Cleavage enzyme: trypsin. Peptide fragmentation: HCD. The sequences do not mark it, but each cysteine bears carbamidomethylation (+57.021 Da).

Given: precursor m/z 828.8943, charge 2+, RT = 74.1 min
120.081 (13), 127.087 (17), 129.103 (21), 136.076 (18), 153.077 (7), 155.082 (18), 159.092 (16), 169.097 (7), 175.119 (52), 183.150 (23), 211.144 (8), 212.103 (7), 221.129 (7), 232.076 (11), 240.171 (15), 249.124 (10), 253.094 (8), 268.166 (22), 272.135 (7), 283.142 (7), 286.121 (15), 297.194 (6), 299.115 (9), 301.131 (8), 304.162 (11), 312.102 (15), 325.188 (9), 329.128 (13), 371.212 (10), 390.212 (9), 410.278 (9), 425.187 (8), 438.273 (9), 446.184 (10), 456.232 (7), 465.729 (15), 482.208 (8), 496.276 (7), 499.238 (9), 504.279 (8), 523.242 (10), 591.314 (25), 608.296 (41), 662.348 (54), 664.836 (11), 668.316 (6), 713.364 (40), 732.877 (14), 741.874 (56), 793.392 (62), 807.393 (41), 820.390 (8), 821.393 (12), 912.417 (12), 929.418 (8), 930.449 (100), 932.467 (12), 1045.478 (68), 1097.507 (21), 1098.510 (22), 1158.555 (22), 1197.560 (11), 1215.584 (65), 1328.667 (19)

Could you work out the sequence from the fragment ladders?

Precursor: m/z 828.8943; charge: 2+; neutral mass: 1655.774 Da.

The y series is read from the C-terminus and starts from water plus a proton (19.018):
y1 175.119: +156.101 = R
y2 304.162: +129.043 = E
y4 504.279: +200.117 = a gap that fits L/I + S, or T + V (order open)
y5 591.314: +87.035 = S
y6 662.348: +71.034 = A
y7 793.392: +131.044 = M
y8 930.449: +137.057 = H
y9 1045.478: +115.029 = D
y10 1158.555: +113.077 = L/I
y11 1215.584: +57.029 = G
y12 1328.667: +113.083 = L/I
Gap between the last y ion and the whole peptide (MH+): 328.11 = an open gap

b series | from N-terminus | start H+ (1.007):
b2 232.076: +231.069 = a gap that fits A + C(+57.02) (order open)
b3 329.128: +97.052 = P
b5 499.238: +170.110 = a gap that fits A + V, or G + L/I (order open)

So far the sequence reads {231.069}PLGLDHMAS{200.117}ER, with masses in place of the unread parts. L is written for L/I.

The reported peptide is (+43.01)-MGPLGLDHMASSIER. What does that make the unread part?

231.069 = (+43.01)-MG (calculated 231.068)
200.117 = SI (calculated 200.116)
Calculated mass 1655.776 Da; observed 1655.774 Da.

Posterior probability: 99%
Ion assignments: 175.119 [y1] | 304.162 [y2] | 504.279 [y4] | 591.314 [y5] | 662.348 [y6] | 793.392 [y7] | 930.449 [y8] | 465.729 [y8++] | 1045.478 [y9] | 523.242 [y9++] | 1158.555 [y10] | 1215.584 [y11] | 608.296 [y11++] | 1328.667 [y12] | 664.836 [y12++] | 713.364 [y13++] | 741.874 [y14++] | 232.076 [b2] | 329.128 [b3] | 499.238 [b5] | 668.316 [b13-H2O++] | 301.131 [a3] | 820.390 [p-NH3++] | 127.087 [int(GP-CO)] | 155.082 [int(GP)] | 183.150 [int(PL-CO)] | 211.144 [int(PL)] | 253.094 [int(DH)] | 268.166 [int(GPL)] | 325.188 [int(GPLG)] | 496.276 [int(PLGLD)]